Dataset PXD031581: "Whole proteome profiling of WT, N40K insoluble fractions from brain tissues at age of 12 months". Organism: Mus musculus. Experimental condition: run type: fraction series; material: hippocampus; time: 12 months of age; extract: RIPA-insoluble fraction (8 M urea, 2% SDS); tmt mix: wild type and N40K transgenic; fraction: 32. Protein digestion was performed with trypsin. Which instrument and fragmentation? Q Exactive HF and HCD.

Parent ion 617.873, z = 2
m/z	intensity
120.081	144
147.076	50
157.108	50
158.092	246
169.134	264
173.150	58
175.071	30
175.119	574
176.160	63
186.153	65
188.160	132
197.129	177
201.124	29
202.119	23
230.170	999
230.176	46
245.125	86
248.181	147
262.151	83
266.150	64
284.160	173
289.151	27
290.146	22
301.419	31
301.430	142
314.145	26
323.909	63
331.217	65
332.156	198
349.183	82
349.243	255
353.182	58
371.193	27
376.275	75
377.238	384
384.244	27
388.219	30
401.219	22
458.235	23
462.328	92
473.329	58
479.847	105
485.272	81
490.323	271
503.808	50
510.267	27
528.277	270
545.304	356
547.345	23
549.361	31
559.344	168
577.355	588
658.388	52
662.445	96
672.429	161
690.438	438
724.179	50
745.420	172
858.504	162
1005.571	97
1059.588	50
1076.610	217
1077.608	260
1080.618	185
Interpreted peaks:
175.119	y1 +R
262.151	y2 +S
349.183	y3 +S
545.304	y5 +PV
658.388	y6 +I
745.420	y7 +S
858.504	y8 +I
377.238	b1 +(tmt)-F
490.323	b2 +I
577.355	b3 +S
690.438	b4 +I
157.108	y1-18
158.092	y1-17
245.125	y2-17
332.156	y3-17
528.277	y5-17
559.344	b3-18
672.429	b4-18
349.243	a1
462.328	a2
549.361	a3
662.445	a4
147.076	internal SS-28
169.134	internal PV-28
175.071	internal SS
197.129	internal PV
201.124	internal IS
266.150	internal PVS-18
284.160	internal PVS
371.193	internal PVSS
120.081	imm F
230.170	cleaved tag
Top hit: (tmt)-FISIPVSSR
Certainty: high, 99%
Alternatives: nothing close
Chemical formula: C54[13C]4H96N13[15N]O15
Cleavages seen: 7 of 8
From protein: Major facilitator superfamily domain-containing protein 4A (Mfsd4a, Q6PDC8)
Location: 360-368
Protein's organism: Mus musculus